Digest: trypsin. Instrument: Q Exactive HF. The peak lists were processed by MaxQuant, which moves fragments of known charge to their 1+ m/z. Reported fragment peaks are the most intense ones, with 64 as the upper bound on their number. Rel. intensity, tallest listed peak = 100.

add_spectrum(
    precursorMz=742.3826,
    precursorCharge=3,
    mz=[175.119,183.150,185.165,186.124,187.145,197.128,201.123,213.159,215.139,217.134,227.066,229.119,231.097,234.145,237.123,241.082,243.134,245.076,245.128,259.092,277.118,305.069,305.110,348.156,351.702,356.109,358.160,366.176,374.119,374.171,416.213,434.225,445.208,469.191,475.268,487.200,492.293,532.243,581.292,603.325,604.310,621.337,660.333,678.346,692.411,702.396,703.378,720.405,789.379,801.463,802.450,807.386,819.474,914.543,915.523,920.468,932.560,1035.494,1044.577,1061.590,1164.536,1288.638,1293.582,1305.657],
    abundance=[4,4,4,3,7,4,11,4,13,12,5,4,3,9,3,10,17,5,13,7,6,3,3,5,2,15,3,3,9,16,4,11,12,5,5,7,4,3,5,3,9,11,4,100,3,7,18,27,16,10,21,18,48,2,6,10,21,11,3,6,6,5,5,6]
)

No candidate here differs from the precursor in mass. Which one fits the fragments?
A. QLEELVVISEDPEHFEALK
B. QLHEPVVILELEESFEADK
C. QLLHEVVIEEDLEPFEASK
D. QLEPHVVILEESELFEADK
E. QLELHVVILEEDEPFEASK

QLLHEVVIEEDLEPFEASK, labeled C.

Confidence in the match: 99%
Peaks accounted for:
m/z 185.165: internal VI-CO
m/z 201.123: internal EV-CO
m/z 213.159: internal VI
m/z 215.139: internal IE-CO
m/z 217.134: internal PF-CO
m/z 227.066: internal ED-H2O
m/z 229.119: internal EV
m/z 231.097: internal EE-CO
m/z 234.145: y2
m/z 241.082: internal EE-H2O
m/z 243.134: internal IE
m/z 245.076: internal ED
m/z 245.128: internal PF
m/z 259.092: internal EE
m/z 277.118: internal FE
m/z 348.156: internal FEA
m/z 351.702: b6-H2O 2+
m/z 356.109: internal EED-H2O
m/z 358.160: internal EDL
m/z 366.176: internal HEV
m/z 374.119: internal EED
m/z 374.171: internal EPF
m/z 416.213: y4-H2O
m/z 434.225: y4
m/z 445.208: internal PFEA
m/z 475.268: b4-NH3
m/z 487.200: internal IEED
m/z 492.293: b4
m/z 532.243: internal PFEAS
m/z 581.292: y5
m/z 603.325: b5-H2O
m/z 604.310: b5-NH3
m/z 621.337: b5
m/z 660.333: y6-H2O
m/z 678.346: y6
m/z 692.411: a6
m/z 702.396: b6-H2O
m/z 703.378: b6-NH3
m/z 720.405: b6
m/z 789.379: y7-H2O
m/z 801.463: b7-H2O
m/z 802.450: b7-NH3
m/z 807.386: y7
m/z 819.474: b7
m/z 914.543: b8-H2O
m/z 915.523: b8-NH3
m/z 920.468: y8
m/z 932.560: b8
m/z 1035.494: y9
m/z 1044.577: b9-NH3
m/z 1061.590: b9
m/z 1164.536: y10
m/z 1288.638: b11-NH3
m/z 1293.582: y11
m/z 1305.657: b11